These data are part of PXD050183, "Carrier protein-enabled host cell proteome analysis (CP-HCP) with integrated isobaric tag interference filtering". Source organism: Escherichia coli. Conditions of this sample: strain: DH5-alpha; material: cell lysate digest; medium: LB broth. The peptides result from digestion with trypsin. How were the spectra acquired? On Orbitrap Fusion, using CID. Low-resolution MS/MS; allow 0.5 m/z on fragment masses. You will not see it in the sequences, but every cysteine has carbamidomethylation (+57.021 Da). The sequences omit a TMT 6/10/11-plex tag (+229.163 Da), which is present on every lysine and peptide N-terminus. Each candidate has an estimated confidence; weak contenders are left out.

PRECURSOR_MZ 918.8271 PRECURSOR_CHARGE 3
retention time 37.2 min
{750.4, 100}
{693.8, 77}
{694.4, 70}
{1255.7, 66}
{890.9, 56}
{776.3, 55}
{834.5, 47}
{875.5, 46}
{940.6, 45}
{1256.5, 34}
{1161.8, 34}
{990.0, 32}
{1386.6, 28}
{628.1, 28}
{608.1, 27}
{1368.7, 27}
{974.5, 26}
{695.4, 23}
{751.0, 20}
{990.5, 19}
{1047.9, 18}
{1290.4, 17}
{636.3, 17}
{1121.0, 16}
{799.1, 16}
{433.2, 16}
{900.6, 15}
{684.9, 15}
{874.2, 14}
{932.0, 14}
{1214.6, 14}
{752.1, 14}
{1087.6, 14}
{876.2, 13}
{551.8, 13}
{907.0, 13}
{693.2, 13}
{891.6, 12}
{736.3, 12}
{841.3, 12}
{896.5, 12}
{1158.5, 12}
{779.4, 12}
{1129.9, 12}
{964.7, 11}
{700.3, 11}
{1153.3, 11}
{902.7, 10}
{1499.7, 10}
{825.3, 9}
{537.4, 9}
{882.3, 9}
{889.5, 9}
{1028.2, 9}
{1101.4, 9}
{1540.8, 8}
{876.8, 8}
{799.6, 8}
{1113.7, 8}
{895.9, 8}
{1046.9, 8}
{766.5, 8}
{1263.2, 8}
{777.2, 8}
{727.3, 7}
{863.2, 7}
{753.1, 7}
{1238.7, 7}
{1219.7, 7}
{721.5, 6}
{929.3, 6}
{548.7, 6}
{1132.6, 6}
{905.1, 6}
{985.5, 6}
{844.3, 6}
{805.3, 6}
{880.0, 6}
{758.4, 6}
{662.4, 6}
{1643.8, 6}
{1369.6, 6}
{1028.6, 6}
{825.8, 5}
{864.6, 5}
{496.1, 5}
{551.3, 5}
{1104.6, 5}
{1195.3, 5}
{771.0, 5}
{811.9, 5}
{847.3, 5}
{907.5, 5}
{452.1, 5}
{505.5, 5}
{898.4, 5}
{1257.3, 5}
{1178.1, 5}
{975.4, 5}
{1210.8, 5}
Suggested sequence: HEGPEGAGHLGDLPALVVNNDGK
ID confidence: near certain, 99%
Chemical formula: C114[13C]8H194N32[15N]2O38 | Cleavages seen: 16 of 22 | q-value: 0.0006 | Protein match: Superoxide dismutase [Cu-Zn] (sodC, P0AGD2) | Position in protein: 101-123 | Protein's organism: Escherichia coli
Peak assignments:
750.4 b13 2+
693.8 b12 2+
1255.7 y10
890.9 b16 2+
776.3 y5
834.5 b15 2+
875.5 y6
940.6 b17 2+
1161.8 b21 2+
990.0 b18 2+
1386.6 b12
1368.7 y11
974.5 y7
636.3 b11 2+
799.1 b14 2+
433.2 y2
684.9 y11 2+ or b12-H2O 2+
1214.6 b10
1087.6 y8
1158.5 y9
779.4 b5
1129.9 y21 2+
1499.7 b13
825.3 b15-H2O 2+
1101.4 b9 or y20 2+
1540.8 y13
895.9 y15 2+
777.2 y5 iso1
1238.7 y10-NH3
758.4 y5-H2O
662.4 y4
1369.6 y11 iso1
496.1 b2
551.3 b9 2+
771.0 y13 2+
907.5 b7
975.4 y7 iso1